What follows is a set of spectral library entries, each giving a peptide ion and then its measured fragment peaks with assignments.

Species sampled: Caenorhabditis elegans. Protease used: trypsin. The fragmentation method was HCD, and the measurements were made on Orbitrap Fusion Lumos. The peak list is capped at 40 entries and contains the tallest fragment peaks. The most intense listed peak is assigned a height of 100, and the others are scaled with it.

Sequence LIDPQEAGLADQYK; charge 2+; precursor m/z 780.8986
175.119	7	?
199.181	34	a2
201.125	6	?
226.119	17	?
227.176	8	b2
274.123	12	?
286.141	50	?
319.124	8	?
320.128	9	?
342.204	7	b3
347.117	6	?
355.164	18	internal PQE
371.231	15	?
399.223	6	?
418.157	6	?
446.173	13	?
502.277	32	?
541.232	7	?
553.266	15	y4
559.253	7	?
601.787	7	y11-NH3^2
610.306	33	y11^2
624.302	16	y5
674.325	46	?
737.382	8	y6
745.362	84	?
794.409	32	y7
816.400	100	?
865.446	37	y8
976.474	7	y9-H2O
994.490	33	y9
1002.478	89	?
1105.519	12	y10-NH3
1122.540	8	y10
1142.591	9	?
1162.509	57	?
1219.600	47	y11
1275.598	6	?
1334.626	17	y12
1447.653	8	?
ID confidence: 99%

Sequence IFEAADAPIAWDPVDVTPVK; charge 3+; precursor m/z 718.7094
120.081	16	Imm-F
159.092	38	Imm-W
169.134	10	internal PV-CO
183.149	13	internal PI-CO
197.129	11	internal PV
211.145	10	internal PI
233.165	20	a2
234.124	23	?
261.161	13	b2
262.119	17	?
282.182	10	internal API
285.088	16	?
302.114	11	internal WD
312.156	12	internal DPV
343.235	34	y3
348.157	9	internal FEA
361.188	13	?
373.152	9	internal AWD
390.203	8	b3
427.755	22	y8^2
444.283	21	y4
456.320	20	?
468.254	9	?
512.274	14	internal PVDVT
543.352	11	y5
557.367	8	?
583.289	16	internal PIAWD
629.296	8	b6-H2O
647.308	12	b6
658.379	23	y6
757.447	14	y7
815.394	9	b8
854.500	100	y8
947.566	9	?
969.528	32	y9
1075.605	11	?
1076.606	25	?
1155.607	22	y10
1175.673	16	?
1226.641	14	y11
ID confidence: 99%